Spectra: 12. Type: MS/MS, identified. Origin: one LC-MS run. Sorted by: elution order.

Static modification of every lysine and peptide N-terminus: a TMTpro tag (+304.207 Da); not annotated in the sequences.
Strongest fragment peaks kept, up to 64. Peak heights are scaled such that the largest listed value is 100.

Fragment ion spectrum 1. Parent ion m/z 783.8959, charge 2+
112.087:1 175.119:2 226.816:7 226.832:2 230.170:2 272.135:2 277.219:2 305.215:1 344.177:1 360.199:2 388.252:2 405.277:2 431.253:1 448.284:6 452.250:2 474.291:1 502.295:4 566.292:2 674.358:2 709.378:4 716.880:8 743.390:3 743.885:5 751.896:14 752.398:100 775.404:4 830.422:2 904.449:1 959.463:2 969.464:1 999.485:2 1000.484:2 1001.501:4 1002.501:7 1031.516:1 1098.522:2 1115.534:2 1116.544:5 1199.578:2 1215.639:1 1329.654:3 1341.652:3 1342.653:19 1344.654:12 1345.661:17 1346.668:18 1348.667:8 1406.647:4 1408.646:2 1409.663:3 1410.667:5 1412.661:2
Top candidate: M[+15.9949]NPETNSIANR [fairly high, 90%]
Interpreted peaks: 751.896: prec-CH4SO++ | 502.295: b(2)-CH4SO | 775.404: y(7) | 1001.501: y(9) | 175.119: y(1) | 1115.534: y(10) | 272.135: y(2)-NH3 | 566.292: b(2) | 360.199: y(3) | 1098.522: y(10)-NH3 | 452.250: b(1) | 674.358: y(6) | 305.215: whole tag | 904.449: y(8) | 112.087: imm. R-NH3

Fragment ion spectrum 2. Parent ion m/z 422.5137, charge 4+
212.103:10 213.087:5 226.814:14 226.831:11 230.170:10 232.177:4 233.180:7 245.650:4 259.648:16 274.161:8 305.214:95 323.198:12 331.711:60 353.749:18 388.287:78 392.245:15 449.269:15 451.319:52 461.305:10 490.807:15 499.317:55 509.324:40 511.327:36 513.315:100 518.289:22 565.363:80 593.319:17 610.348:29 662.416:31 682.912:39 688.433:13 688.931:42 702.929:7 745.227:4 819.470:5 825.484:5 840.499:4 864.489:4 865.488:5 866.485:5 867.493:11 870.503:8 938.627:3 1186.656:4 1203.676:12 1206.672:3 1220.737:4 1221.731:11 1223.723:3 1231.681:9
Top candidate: SGSGKPNK [high, 99%]
Interpreted peaks: 513.315: b(5)++ | 305.214: whole tag | 565.363: y(2) | 331.711: y(3)++ | 451.319: y(1) | 662.416: y(3) | 610.348: b(7)-NH3++ | 518.289: b(3)-H2O | 593.319: b(4) | 392.245: b(1) | 449.269: b(2) | 323.198: y(3)-NH3++ | 1221.731: y(6)-NH3 | 212.103: internal-PN

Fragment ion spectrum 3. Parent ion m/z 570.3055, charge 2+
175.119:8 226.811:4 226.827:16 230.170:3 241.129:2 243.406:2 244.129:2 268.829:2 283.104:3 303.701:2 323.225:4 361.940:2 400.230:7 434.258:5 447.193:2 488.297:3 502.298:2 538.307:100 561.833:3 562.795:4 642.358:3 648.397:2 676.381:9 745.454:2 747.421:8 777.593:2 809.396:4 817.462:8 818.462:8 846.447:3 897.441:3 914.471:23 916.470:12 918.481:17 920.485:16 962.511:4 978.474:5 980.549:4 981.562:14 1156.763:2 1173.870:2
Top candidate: ELEAAM[+15.9949]R [fairly high, 90%]
Interpreted peaks: 538.307: prec-CH4SO++ | 676.381: b(3) | 818.462: b(5) | 175.119: y(1) | 747.421: b(4) | 400.230: y(4)-CH4SO | 434.258: b(1) | 642.358: y(6)-CH4SO

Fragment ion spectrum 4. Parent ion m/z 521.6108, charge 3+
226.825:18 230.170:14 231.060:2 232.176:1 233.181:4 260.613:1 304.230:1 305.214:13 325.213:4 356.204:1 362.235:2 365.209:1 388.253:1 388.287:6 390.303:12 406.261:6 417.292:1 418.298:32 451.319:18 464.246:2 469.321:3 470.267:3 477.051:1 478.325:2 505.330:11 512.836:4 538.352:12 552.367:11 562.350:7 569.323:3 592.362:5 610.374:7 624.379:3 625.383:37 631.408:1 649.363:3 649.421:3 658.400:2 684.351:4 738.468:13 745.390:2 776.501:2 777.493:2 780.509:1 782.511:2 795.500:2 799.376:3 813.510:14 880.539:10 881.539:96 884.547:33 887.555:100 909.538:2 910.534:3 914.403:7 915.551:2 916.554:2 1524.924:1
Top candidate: TYDDDPTK [fairly high, 90%]
Interpreted peaks: 451.319: y(1) | 305.214: whole tag | 552.367: y(2) | 914.403: b(5) | 406.261: b(1) | 325.213: y(3)++ | 684.351: b(3) | 649.421: y(3) | 799.376: b(4) | 569.323: b(2) | 631.408: y(3)-H2O

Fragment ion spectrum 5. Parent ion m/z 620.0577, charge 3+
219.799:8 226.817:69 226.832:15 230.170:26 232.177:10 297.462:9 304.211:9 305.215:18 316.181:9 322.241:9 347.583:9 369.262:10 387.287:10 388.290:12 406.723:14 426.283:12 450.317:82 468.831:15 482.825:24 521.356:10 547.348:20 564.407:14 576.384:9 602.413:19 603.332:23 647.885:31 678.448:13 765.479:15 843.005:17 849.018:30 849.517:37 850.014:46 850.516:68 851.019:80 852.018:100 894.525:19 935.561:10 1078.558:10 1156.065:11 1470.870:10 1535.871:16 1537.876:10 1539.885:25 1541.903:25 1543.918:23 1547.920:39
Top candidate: KNLESNLK [fairly high, 90%]
Interpreted peaks: 647.885: b(6)++ | 482.825: b(3)++ | 547.348: b(4)++ | 894.525: y(5) | 305.215: whole tag | 765.479: y(4) | 564.407: y(2) | 678.448: y(3) | 426.283: b(2)++ | 369.262: b(1)++

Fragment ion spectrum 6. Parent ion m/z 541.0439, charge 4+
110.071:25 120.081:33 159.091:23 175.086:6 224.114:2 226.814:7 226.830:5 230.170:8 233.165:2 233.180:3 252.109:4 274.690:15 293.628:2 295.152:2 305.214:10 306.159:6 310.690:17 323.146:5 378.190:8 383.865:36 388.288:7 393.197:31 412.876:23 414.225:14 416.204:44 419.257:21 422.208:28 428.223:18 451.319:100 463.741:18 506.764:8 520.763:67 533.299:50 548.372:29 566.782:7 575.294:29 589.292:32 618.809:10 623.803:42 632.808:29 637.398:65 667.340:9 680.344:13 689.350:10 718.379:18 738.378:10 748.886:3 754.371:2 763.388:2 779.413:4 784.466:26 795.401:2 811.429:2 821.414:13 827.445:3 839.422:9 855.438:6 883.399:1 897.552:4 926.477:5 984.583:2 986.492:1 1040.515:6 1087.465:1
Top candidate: NNAGGHANHSLFWK [high, 99%]
Interpreted peaks: 451.319: y(1) | 520.763: b(8)++ | 637.398: y(2) | 533.299: b(2) | 623.803: b(10)-H2O++ | 120.081: imm. F | 589.292: b(9)++ | 393.197: b(9)+++ | 632.808: b(10)++ | 422.208: b(10)+++ | 784.466: y(3) | 110.071: imm. H | 159.091: imm. W | 419.257: b(1) | 463.741: b(7)++ | 428.223: b(6)++ | 718.379: b(5) | 310.690: y(2)-NH3++ | 680.344: b(11)-H2O++ | 305.214: whole tag | 689.350: b(11)++ | 1040.515: b(8) | 855.438: b(6) | 926.477: b(7) | 323.146: internal-HAN | 779.413: y(11)++ | 897.552: y(4) | 252.109: internal-NH | 827.445: a(6) | 224.114: internal-NH-CO | 984.583: y(5) | 754.371: b(12)-NH3++

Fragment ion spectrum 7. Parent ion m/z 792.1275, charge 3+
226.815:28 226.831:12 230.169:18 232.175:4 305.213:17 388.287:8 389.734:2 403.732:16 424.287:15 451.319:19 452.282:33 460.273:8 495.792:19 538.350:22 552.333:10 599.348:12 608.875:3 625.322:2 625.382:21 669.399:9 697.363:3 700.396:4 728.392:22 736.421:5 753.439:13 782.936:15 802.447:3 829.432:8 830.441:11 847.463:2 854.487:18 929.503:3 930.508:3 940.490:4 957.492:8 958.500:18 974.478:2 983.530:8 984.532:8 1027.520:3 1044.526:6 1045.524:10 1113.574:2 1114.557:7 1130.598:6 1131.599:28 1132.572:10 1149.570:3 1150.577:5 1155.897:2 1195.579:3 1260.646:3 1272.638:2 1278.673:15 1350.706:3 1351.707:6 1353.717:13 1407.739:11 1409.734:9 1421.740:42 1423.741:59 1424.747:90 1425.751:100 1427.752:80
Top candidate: QVHHIAIIATDYAVSK [fairly high, 90%]
Interpreted peaks: 538.350: y(2) | 451.319: y(1) | 495.792: b(6)++ | 854.487: y(5)-NH3 | 305.213: whole tag | 403.732: b(4)++ | 552.333: b(7)++ | 669.399: b(3) | 460.273: b(5)++ | 608.875: b(8)++
Looks chimeric with: FFETQSSK (2+, m/z 791.44): 599.348: b(2) | 625.382: y(3) | 728.392: b(3) | 753.439: y(4) | 957.492: b(5) | 983.530: y(6) | 1044.526: b(6) | 1130.598: y(7)

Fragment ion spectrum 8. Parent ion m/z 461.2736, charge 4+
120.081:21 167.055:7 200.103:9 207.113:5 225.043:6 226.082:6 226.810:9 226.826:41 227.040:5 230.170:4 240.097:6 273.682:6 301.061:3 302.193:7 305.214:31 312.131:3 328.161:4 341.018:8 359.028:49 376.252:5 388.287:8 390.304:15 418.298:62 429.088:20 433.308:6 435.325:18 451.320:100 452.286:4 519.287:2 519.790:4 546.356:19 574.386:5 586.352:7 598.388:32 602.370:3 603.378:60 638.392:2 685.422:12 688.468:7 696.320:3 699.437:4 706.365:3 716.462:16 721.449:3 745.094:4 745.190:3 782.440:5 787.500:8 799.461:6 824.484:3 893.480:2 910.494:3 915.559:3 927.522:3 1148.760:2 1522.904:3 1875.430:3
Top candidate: LQGIAQQNSFK [high, 99%]
Interpreted peaks: 451.320: y(1) | 418.298: b(1) | 603.378: b(3) | 598.388: y(2) | 305.214: whole tag | 120.081: imm. F | 546.356: b(2) | 716.462: b(4) | 390.304: a(1) | 685.422: y(3) | 200.103: internal-AQ | 787.500: b(5) | 586.352: b(3)-NH3 | 688.468: a(4) | 433.308: y(1)-H2O | 799.461: y(4) | 782.440: y(4)-NH3 | 699.437: b(4)-NH3 | 328.161: internal-AQQ | 915.559: b(6) | 927.522: y(5) | 910.494: y(5)-NH3 | 519.287: y(6)-H2O++

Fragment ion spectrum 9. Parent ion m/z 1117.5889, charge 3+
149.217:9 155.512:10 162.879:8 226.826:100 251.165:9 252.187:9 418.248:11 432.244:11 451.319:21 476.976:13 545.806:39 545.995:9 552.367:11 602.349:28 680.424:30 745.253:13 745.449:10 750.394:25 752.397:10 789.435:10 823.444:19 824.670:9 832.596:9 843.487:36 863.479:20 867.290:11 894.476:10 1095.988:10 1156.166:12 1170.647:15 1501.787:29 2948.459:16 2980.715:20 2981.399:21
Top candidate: NHGHIINIGSTAGSWPYAGGNVYGATK [fairly high, 90%]
Interpreted peaks: 545.806: b(7)++ | 843.487: y(5) | 680.424: y(4) | 1501.787: y(12) | 602.349: b(8)++ | 750.394: b(4) | 451.319: y(1) | 863.479: b(5) | 823.444: b(14)-H2O++ | 1170.647: y(9) | 432.244: b(5)++ | 552.367: y(2)

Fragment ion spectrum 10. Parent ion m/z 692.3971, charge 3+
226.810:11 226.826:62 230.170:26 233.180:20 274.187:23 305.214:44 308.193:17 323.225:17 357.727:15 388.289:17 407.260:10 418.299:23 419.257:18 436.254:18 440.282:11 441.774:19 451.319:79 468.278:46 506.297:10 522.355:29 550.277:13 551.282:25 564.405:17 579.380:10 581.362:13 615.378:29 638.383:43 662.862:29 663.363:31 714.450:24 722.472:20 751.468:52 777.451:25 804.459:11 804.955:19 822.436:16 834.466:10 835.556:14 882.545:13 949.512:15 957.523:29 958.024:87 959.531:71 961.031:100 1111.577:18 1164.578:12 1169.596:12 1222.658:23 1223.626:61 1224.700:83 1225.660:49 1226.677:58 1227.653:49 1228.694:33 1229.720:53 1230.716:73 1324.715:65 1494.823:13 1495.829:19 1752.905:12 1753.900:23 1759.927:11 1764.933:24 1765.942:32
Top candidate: YLGLPSEEAFKGR [high, 99%]
Interpreted peaks: 1324.715: y(9) | 751.468: b(4) | 1227.653: y(8) | 468.278: b(1) | 305.214: whole tag | 638.383: b(3) | 663.363: y(9)++ isotope | 662.862: y(9)++ | 804.955: y(12)++ isotope | 441.774: y(5)++ | 1495.829: y(11) isotope | 581.362: b(2) | 882.545: y(5) | 1494.823: y(11) | 804.459: y(12)++ | 440.282: a(1) | 506.297: y(6)++

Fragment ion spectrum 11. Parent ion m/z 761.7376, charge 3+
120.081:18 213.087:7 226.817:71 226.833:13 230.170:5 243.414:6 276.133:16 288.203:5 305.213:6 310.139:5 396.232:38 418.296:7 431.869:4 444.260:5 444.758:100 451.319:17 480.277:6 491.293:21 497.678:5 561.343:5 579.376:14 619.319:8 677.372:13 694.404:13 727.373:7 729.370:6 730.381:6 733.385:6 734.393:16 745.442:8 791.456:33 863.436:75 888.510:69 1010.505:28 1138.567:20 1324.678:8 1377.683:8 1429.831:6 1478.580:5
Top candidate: WWGEFQVSAPPDQK [high, 99%]
Interpreted peaks: 444.758: y(5)++ | 863.436: b(4) | 888.510: y(5) | 396.232: y(4)++ | 791.456: y(4) | 1010.505: b(5) | 491.293: b(1) | 1138.567: b(6) | 120.081: imm. F | 451.319: y(1) | 734.393: b(3) | 276.133: internal-FQ | 579.376: y(2) | 677.372: b(2) | 694.404: y(3) | 1377.683: b(9)-H2O | 213.087: internal-PD | 480.277: y(6)++ | 305.213: whole tag | 310.139: internal-PPD

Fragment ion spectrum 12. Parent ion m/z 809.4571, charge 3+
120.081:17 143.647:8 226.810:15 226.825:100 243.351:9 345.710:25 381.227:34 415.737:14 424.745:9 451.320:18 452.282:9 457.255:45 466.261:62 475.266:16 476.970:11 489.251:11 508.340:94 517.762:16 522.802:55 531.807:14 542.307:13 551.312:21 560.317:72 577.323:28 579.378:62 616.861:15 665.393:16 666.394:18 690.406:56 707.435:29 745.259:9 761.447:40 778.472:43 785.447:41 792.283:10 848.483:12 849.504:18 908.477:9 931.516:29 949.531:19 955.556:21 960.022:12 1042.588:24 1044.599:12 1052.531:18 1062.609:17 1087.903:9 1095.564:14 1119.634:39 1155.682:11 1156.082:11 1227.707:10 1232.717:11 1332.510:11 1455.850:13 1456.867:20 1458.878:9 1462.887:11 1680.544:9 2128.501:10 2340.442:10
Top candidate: NSAIASTIGLVDMAAQAGK [high, 99%]
Interpreted peaks: 508.340: y(2) | 579.378: y(3) | 690.406: b(4) | 778.472: y(5) | 761.447: b(5) | 1119.634: b(9) | 381.227: y(5)-NH3++ | 707.435: y(4) | 931.516: b(7)-H2O | 577.323: b(3) | 345.710: y(4)-NH3++ | 949.531: b(7) | 451.320: y(1) | 849.504: y(6) | 1062.609: b(8) | 1095.564: y(8) | 1044.599: b(8)-H2O | 848.483: b(6) | 1232.717: b(10)

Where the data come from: enzyme=trypsin. MS used: Orbitrap Fusion Lumos.